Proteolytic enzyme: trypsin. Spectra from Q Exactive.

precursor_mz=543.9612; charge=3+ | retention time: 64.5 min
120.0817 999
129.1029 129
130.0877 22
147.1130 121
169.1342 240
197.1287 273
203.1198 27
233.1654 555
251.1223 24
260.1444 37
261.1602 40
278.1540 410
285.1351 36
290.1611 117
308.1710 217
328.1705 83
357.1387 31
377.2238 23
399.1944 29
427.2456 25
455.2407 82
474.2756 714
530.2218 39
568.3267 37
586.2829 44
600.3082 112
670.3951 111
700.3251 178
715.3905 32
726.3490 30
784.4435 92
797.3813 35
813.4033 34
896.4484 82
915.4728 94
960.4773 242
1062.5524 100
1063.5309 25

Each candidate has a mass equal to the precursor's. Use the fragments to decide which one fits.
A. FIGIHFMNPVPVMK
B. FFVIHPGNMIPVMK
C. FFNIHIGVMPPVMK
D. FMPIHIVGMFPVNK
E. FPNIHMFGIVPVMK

FIGIHFMNPVPVMK, candidate A. Count the b and y ions that match: 13 for A, 4 for B, 4 for C, 2 for D and 4 for E.

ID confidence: 0.99
Peak labels:
| m/z | ion |
|---|---|
| 120.0817 | F immonium |
| 129.1029 | y1-H2O |
| 130.0877 | y1-NH3 |
| 147.1130 | y1 |
| 169.1342 | int. PV-CO |
| 197.1287 | int. PV |
| 233.1654 | a2 |
| 260.1444 | y2-H2O |
| 261.1602 | b2 |
| 278.1540 | y2 |
| 285.1351 | int. HF |
| 308.1710 | int. GIH |
| 328.1705 | int. PVM |
| 377.2238 | y3 |
| 455.2407 | int. GIHF |
| 474.2756 | y4 |
| 530.2218 | int. HFMN |
| 568.3267 | b5 |
| 600.3082 | y10 2+ |
| 670.3951 | y6 |
| 715.3905 | b6 |
| 784.4435 | y7 |
| 915.4728 | y8 |
| 960.4773 | b8 |
| 1062.5524 | y9 |